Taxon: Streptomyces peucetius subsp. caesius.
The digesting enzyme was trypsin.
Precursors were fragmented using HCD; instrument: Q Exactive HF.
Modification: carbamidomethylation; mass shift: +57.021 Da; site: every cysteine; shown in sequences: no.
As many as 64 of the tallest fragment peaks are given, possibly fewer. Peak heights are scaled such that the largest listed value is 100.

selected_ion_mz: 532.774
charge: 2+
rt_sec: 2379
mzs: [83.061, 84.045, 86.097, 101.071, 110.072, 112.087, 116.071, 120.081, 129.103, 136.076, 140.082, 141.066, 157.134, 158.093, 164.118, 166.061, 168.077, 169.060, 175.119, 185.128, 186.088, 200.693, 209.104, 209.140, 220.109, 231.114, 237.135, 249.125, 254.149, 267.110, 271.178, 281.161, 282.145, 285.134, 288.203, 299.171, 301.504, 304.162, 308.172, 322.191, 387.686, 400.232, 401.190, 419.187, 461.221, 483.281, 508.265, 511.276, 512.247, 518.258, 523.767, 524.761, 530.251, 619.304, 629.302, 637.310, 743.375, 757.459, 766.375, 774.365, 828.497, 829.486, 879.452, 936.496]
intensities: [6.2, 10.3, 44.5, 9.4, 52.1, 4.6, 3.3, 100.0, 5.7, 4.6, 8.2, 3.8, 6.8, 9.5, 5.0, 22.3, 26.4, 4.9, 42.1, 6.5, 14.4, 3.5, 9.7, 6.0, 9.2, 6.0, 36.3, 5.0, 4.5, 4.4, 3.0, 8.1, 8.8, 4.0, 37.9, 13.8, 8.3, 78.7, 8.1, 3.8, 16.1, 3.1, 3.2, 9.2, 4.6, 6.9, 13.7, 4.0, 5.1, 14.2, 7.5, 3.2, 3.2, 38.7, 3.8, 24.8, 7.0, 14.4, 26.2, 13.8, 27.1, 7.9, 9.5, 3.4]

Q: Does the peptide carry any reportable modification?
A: Modifications to report: none.

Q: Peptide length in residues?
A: It has 9 residues.

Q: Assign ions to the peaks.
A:
ion	m/z
y1 +R	175.119
y2 +E	304.162
y3 +D	419.187
y4 +V	518.258
y5 +T	619.304
y6 +F	766.375
y7 +L	879.452
b2 +QG	186.088
b3 +L	299.171
b2-H2O	168.077
b2-NH3	169.060
b3-H2O	281.161
b3-NH3	282.145
b7-H2O	743.375
a1	101.071
a2	158.093
a3	271.178
precursor-H2O++	523.767
int FT-H2O	231.114
int FT	249.125
imm(E-H2O)	84.045
imm(L/I)	86.097
imm(R-NH3)	112.087
imm(F)	120.081

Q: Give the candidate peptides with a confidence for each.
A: QGLFTVDER (confidence 99%)

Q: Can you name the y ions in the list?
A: y1, y2, y3, y4, y5, y6 and y7.

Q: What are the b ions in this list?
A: b2 and b3.